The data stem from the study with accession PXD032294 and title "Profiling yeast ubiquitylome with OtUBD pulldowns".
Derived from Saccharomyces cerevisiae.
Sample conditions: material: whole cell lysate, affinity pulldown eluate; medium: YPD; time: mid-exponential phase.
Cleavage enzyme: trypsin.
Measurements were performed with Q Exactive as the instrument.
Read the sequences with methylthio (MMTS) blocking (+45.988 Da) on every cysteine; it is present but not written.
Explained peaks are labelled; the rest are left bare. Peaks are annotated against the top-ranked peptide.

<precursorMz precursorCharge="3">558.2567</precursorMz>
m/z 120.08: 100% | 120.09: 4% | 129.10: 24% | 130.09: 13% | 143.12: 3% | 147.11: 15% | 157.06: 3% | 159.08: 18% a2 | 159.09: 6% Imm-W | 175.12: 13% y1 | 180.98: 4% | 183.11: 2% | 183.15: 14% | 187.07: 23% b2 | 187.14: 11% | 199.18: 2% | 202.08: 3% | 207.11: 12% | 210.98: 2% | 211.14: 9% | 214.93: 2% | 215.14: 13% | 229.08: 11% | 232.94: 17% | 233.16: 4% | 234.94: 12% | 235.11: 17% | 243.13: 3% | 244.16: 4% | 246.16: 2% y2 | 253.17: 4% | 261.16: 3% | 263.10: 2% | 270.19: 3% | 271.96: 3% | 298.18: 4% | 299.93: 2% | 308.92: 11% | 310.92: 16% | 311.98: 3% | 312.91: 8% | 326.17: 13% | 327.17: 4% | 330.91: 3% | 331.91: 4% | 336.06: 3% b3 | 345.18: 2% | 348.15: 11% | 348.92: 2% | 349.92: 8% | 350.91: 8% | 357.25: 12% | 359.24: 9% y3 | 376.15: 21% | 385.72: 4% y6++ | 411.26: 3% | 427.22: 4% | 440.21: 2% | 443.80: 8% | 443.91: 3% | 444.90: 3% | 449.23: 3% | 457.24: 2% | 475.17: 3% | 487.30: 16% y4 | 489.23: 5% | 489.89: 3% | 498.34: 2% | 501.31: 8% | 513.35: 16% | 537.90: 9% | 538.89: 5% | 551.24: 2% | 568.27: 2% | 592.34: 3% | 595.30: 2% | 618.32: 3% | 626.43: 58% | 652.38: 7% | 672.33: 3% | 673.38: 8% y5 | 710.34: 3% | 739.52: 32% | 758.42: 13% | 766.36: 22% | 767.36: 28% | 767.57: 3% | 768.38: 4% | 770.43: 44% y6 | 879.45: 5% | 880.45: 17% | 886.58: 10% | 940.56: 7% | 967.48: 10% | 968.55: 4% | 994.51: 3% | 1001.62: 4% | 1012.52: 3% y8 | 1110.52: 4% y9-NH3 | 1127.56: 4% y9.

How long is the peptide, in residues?
Number of residues: 14.

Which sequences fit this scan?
{"DACPLDNQPWQLAR": 0.99}

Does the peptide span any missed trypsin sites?
None were missed.